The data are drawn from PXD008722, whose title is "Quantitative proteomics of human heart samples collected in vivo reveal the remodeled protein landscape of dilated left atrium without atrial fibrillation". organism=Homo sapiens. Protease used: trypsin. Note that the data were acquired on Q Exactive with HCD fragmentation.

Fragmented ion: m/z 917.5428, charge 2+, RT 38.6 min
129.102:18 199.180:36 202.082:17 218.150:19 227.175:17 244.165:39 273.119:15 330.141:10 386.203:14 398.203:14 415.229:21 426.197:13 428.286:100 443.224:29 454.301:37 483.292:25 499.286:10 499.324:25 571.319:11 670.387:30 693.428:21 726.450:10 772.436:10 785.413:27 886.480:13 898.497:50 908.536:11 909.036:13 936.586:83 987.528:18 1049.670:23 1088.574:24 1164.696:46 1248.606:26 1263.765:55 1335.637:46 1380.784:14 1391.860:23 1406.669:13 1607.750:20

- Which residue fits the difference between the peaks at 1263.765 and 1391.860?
  A residue mass of 128.095, that of lysine (K), matches the observed gap of 128.095.

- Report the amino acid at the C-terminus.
  Lysine, symbol K.

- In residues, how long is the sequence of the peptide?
  The peptide has 18 residues.

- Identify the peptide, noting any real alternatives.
  1) AGSNLKVDIPISGKPLPK, probability 0.99

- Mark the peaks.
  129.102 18 y1-H2O
199.180 36 ?
202.082 17 internal SN
218.150 19 ?
227.175 17 ?
244.165 39 y2
273.119 15 ?
330.141 10 b4
386.203 14 ?
398.203 14 ?
415.229 21 a5
426.197 13 b5-NH3
428.286 100 ?
443.224 29 b5
454.301 37 y4
483.292 25 internal PISGK
499.286 10 ?
499.324 25 ?
571.319 11 b6
670.387 30 b7
693.428 21 ?
726.450 10 y7
772.436 10 ?
785.413 27 b8
886.480 13 ?
898.497 50 b9
908.536 11 precursor-H2O 2+
909.036 13 precursor-NH3 2+
936.586 83 y9
987.528 18 ?
1049.670 23 y10
1088.574 24 ?
1164.696 46 y11
1248.606 26 ?
1263.765 55 y12
1335.637 46 ?
1380.784 14 b14
1391.860 23 y13
1406.669 13 ?
1607.750 20 ?
Likely interfering peptide: IISNASC[+57.0215]TTNC[+57.0215]LAPLAK, charge 2, m/z 917.46; its peaks: y2 218.15, b2 227.18, y4 428.29, b5 499.29, y5 499.32, y7 772.44, y8 886.48, y9 987.53, y10 1088.57, y11 1248.61, y12 1335.64, y13 1406.67, y15 1607.75